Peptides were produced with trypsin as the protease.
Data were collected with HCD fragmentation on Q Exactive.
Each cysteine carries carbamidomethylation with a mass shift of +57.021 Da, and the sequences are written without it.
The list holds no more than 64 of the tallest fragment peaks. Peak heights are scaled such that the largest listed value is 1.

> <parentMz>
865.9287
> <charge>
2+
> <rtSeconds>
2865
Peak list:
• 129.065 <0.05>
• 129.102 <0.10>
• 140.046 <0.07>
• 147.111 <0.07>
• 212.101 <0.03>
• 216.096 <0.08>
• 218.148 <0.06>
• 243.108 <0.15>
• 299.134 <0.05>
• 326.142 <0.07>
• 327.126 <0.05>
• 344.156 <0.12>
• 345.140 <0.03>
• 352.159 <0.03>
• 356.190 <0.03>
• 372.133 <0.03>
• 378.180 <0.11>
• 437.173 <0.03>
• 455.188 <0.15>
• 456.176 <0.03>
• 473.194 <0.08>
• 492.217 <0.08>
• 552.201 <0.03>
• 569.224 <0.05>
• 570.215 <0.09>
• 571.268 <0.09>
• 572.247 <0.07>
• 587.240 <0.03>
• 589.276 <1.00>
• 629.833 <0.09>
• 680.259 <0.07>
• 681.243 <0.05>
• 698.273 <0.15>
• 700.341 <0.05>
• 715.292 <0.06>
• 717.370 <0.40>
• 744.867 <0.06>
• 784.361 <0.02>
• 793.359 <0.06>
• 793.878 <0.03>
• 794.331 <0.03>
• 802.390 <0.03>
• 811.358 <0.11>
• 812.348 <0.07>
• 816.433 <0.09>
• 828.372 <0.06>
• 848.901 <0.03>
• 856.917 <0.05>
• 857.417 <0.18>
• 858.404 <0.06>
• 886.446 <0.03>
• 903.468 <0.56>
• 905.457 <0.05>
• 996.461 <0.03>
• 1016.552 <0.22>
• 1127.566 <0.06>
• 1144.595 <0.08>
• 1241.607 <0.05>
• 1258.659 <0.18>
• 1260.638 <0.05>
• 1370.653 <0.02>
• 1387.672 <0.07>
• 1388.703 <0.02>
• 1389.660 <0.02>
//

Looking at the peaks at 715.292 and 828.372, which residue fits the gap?
The gap equals 113.080 and corresponds to leucine or isoleucine (L/I), which has a residue mass of 113.084.

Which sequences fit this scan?
GANTENQISVKPNCAK, probability 99%

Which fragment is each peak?
y1 +K 147.111; y2 +A 218.148; y3 +C 378.180; y4 +N 492.217; y5 +P 589.276; y6 +K 717.370; y7 +V 816.433; y8 +S 903.468; y9 +I 1016.552; y10 +Q 1144.595; y11 +N 1258.659; y11 2+ 629.833; y12 +E 1387.672; y13 2+ +T 744.867; b2 +GA 129.065; b3 +N 243.108; b4 +T 344.156; b5 +E 473.194; b6 +N 587.240; b7 +Q 715.292; b8 +I 828.372; y1-H2O 129.102; y5-NH3 572.247; y6-NH3 700.341; y8-NH3 886.446; y10-NH3 1127.566; y11-NH3 1241.607; y12-NH3 1370.653; b4-H2O 326.142; b4-NH3 327.126; b5-H2O 455.188; b5-NH3 456.176; b6-H2O 569.224; b6-NH3 570.215; b7-NH3 698.273; b8-NH3 811.358; b10-H2O 996.461; b15-NH3 2+ 784.361; prec-H2O 2+ 856.917; prec-NH3 2+ 857.417; internal-PN 212.101; internal-NT 216.096; internal-NTE 345.140; internal-NQI 356.190; internal-PNC 372.133

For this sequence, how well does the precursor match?
Against the calculated m/z of 865.9281, the error is +0.6 ppm.

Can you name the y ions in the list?
y1, y2, y3, y4, y5, y6, y7, y8, y9, y10, y11, y12 and y13.

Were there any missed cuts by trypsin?
None were missed.